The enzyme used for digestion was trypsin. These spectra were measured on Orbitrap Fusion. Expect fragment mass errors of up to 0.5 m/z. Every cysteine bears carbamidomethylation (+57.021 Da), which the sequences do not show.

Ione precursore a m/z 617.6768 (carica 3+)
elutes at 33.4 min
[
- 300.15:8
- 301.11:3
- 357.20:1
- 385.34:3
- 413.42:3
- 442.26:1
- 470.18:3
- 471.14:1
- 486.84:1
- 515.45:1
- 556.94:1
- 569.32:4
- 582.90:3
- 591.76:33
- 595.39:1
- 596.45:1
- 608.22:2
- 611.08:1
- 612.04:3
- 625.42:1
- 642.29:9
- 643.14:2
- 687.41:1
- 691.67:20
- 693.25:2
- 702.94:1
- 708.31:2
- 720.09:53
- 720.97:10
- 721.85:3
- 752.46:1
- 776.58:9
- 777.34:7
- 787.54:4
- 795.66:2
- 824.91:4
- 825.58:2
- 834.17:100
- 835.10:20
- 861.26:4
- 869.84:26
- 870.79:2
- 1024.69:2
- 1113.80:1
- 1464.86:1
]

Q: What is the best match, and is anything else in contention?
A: IADLGVTMLAAGIGNIHGK
Est. probability: 99%
Next best: none in contention

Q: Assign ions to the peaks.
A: y(17)++ (834.17), y(15)++ (720.09), y(12)++ (591.76), y(18)++ (869.84), y(14)++ (691.67), y(16)++ (776.58), b(3) (300.15), b(6) (569.32), precursor-H2O+++ (612.04), b(5) (470.18), a(4) (385.34), b(4) (413.42), b(5) iso1 (471.14)

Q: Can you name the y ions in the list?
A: y12, y14, y15, y16, y17 and y18.

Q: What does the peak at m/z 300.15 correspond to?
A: m/z: 300.15 | Ion: b(3) | Description: the first 3 residues (IAD), charge 1+

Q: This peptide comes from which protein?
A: Fructose-bisphosphate aldolase (fba_1, A0A6N3F9U1), residues 161 to 179; number of other genes with the same peptide: 1.

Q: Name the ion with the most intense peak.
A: The annotation at m/z 834.17 is y(17)++, which stands for the last 17 residues (DLGVTMLAAGIGNIHGK), charge 2+.